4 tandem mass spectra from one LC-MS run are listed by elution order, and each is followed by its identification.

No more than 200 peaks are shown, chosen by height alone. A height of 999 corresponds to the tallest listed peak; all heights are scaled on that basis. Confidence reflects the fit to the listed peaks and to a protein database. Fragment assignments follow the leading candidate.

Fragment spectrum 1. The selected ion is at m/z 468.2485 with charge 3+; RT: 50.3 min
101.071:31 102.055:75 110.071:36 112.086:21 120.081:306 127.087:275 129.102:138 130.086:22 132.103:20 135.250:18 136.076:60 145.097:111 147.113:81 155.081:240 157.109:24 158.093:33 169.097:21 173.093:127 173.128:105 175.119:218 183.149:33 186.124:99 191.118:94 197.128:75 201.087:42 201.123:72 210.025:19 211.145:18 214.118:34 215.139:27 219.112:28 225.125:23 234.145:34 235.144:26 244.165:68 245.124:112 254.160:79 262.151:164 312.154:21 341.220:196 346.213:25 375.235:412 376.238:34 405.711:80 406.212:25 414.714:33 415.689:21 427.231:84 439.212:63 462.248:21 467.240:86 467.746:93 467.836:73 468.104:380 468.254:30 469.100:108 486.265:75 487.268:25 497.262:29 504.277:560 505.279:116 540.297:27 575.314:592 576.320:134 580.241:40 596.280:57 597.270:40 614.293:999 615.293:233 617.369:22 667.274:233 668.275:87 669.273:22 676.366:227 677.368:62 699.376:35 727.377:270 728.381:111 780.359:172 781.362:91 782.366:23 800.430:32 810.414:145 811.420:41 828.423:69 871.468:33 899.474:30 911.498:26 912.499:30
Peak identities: y1 +R 175.119; y2 +S 262.151; y3 +I 375.235; y4 +E 504.277; y5 +L 617.369; y1-H2O 157.109; y1-NH3 158.093; y2-NH3 245.124; y4-H2O 486.265; b5-H2O 614.293; precursor-H2O+++ 462.248; imm. Q 101.071; imm. E 102.055; imm. R-NH3 112.086; imm. F 120.081; y3 isotope 376.238; y4-H2O isotope 487.268; y4 isotope 505.279; b5-H2O isotope 615.293
Putative peptide: NLEFQGPLEISR
Est. probability: 90%

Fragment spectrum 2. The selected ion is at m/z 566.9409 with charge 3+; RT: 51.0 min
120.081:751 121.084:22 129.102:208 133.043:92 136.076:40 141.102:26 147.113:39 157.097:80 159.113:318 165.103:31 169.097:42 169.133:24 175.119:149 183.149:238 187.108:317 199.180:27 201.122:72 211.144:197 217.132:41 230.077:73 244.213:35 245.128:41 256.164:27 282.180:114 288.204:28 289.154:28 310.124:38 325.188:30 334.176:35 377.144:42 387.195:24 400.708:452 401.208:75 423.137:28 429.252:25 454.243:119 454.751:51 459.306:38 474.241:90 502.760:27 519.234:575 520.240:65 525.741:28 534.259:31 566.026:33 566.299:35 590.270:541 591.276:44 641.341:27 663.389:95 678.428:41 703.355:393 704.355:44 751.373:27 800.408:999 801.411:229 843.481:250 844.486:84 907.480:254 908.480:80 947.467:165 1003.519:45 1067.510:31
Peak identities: y1 +R 175.119; y4 +GVK 459.306; y6 +GF 663.389; y8 +PM(ox) 907.480; y8++ 454.243; y9 +C(cam) 1067.510; y9++ 534.259; b2 +VG 157.097; b3 +V 256.164; y8-CH4SO 843.481; y9-NH3++ 525.741; a2 129.102; internal-NDF 377.144; imm. F 120.081; imm. C(cam) 133.043; imm. F isotope 121.084; y8-CH4SO isotope 844.486; y8 isotope 908.480
Putative peptide: VGVNDFC(cam)PM(ox)GFGVKR
Est. probability: 99%

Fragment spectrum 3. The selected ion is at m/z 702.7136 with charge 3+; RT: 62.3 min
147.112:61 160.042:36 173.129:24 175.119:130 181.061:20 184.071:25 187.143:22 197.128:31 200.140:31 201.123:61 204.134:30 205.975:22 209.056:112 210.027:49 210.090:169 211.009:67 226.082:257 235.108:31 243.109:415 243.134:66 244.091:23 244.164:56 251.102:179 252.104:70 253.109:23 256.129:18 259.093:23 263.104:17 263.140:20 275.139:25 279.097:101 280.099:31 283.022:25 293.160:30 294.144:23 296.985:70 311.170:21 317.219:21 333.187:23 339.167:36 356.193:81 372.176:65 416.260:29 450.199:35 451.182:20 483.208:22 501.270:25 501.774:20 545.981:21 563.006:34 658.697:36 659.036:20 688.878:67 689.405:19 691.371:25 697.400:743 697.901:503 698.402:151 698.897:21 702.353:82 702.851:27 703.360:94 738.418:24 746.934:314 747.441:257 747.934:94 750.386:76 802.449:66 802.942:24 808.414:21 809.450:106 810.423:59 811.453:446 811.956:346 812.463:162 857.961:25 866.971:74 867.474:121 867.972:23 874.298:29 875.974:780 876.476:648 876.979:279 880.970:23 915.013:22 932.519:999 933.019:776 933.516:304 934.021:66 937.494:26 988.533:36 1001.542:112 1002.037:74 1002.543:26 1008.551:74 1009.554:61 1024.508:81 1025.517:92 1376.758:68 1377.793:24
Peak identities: y1 +R 175.119; y3 +QL 416.260; y12++ 697.400; y13++ +V 746.934; y14++ +E 811.453; y15++ +E 875.974; y16++ +L 932.519; b2 +NQ 243.109; b3 +L 356.193; y8-NH3 1008.551; y12-NH3 1376.758; y13-NH3++ 738.418; y14-H2O++ 802.449; y15-H2O++ 866.971; b2-NH3 226.082; b3-NH3 339.167; internal-VP 197.128; internal-LE 243.134; internal-PSA 256.129; internal-EE 259.093; internal-LEE 372.176; y12++ isotope 697.901; y12++ 2nd isotope 698.402; y12++ 3rd isotope 698.897; y13++ isotope 747.441; y14++ isotope 811.956; y14++ 2nd isotope 812.463; y15-H2O++ isotope 867.474; y15-H2O++ 2nd isotope 867.972; y15++ isotope 876.476; y15++ 2nd isotope 876.979; y16++ isotope 933.019; y16++ 2nd isotope 933.516; y16++ 3rd isotope 934.021; y8-NH3 isotope 1009.554
Putative peptide: NQLEEVPSALPRNLEQLR
Est. probability: 90%

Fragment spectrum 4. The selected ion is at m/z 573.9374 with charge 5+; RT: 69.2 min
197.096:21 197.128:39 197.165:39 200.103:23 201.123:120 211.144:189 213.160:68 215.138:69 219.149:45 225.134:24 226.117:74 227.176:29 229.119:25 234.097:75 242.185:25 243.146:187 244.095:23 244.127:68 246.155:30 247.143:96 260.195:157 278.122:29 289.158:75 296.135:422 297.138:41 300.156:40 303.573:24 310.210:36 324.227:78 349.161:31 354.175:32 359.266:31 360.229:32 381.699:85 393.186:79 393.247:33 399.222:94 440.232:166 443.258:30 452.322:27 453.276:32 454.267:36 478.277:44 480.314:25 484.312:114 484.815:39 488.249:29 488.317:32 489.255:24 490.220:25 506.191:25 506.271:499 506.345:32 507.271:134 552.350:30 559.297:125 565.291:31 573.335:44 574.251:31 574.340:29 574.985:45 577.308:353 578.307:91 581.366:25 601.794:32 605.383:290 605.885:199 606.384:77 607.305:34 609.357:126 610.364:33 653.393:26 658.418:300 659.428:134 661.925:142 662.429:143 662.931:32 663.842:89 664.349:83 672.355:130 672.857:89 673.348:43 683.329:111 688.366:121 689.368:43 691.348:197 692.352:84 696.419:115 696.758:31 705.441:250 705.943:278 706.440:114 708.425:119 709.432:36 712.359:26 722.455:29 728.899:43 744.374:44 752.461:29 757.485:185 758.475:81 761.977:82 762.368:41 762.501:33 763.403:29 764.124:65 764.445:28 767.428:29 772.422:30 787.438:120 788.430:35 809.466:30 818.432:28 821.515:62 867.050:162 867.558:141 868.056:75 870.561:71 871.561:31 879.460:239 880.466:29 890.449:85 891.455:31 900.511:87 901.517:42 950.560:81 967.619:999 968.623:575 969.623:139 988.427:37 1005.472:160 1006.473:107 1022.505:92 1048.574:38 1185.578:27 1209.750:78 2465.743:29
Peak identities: y2 +IK 260.195; y3 +V 359.266; y6 +GLE 658.418; y7 +V 757.485; y8 +L 870.561; y9 +P 967.619; y9++ 484.312; y12 +GGK 1209.750; y12++ 605.383; y13++ +L 661.925; y14++ +S 705.441; y15++ +L 761.977; y17++ +PI 867.050; b3 +HGT 296.135; b4 +P 393.186; b4++ 197.096; b5 +L 506.271; b6 +A 577.308; b6++ 289.158; b7 +N 691.348; b8++ +A 381.699; b9 +Q 890.449; b10 +D 1005.472; b13++ +KPI 672.355; b14++ +L 728.899; b15++ +S 772.422; y2-H2O 242.185; b3-H2O 278.122; b6-H2O 559.297; b7-H2O 673.348; b8-H2O 744.374; b12-NH3++ 607.305; b13-NH3++ 663.842; b15-H2O++ 763.403; a5 478.277; internal-AQ 200.103; internal-LS 201.123; internal-PL 211.144; internal-LV 213.160; internal-IL 227.176; internal-EV 229.119; internal-GGK 243.146; internal-QD 244.095; internal-DK 244.127; internal-GLE 300.156; internal-PLV 310.210; internal-PIL 324.227; internal-VGLE 399.222; internal-KPIL 452.322; internal-DKPI 454.267; internal-PLVGL 480.314; internal-PILSLG 581.366; internal-PLVGLE 609.357; b3 isotope 297.138; y9++ isotope 484.815; b5 isotope 507.271; b6 isotope 578.307; y12++ isotope 605.885; y12++ 2nd isotope 606.384; internal-PLVGLE isotope 610.364; y13++ isotope 662.429; y13++ 2nd isotope 662.931; b13-NH3++ isotope 664.349; b13++ isotope 672.857; b7 isotope 692.352; y14++ isotope 705.943; y14++ 2nd isotope 706.440; y17++ isotope 867.558; y17++ 2nd isotope 868.056; y8 isotope 871.561; b9 isotope 891.455; y9 isotope 968.623; y9 2nd isotope 969.623; b10 isotope 1006.473
Putative peptide: HGTPLANAQDKPILSLGGKPLVGLEVIK
Est. probability: 99%

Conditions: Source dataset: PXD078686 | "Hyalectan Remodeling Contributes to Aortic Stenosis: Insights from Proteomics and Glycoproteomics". The sample was sourced from Homo sapiens. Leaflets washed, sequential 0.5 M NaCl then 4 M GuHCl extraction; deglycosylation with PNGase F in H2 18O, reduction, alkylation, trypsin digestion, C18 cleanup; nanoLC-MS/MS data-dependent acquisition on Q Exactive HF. The sample: material: aortic valve leaflet; extract: 4 M guanidine hydrochloride extract (core matrisome), deglycosylated. The peptides come from proteins digested with trypsin. Spectra were acquired by HCD fragmentation; the instrument was Q Exactive HF.